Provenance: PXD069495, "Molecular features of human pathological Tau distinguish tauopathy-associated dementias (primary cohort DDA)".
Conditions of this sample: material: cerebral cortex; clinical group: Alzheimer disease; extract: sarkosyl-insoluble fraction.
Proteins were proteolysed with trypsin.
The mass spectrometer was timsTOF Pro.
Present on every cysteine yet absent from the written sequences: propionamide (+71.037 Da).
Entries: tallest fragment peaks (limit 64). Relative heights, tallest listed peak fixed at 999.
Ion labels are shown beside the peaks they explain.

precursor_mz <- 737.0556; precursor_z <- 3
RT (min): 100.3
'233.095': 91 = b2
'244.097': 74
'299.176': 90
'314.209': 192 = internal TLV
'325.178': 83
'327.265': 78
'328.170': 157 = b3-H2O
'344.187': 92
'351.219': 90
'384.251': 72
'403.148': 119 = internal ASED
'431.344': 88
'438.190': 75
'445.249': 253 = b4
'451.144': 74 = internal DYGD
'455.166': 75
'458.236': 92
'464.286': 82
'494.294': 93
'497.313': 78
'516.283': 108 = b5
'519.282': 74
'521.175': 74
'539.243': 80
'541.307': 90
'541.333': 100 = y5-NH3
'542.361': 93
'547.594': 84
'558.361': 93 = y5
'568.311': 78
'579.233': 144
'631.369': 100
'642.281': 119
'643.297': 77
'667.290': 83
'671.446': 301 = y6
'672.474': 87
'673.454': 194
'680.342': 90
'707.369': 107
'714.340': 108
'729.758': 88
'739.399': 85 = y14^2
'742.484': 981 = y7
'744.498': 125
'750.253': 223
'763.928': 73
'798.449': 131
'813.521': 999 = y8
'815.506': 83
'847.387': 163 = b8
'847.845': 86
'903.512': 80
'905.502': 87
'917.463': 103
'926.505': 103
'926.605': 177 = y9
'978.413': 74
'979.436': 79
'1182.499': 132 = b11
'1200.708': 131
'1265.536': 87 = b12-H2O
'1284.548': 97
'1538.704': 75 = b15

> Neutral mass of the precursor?
By the relation M = (m/z − 1.00728) × 3, M is 2208.145 Da.

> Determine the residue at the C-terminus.
K (lysine).

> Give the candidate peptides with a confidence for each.
MTLVASEDYGDTLAAIQGLLK
Conf.: 0.99
Other possibilities: none

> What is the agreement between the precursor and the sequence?
m/z calculated: 737.0522. Resulting error: +4.6 ppm.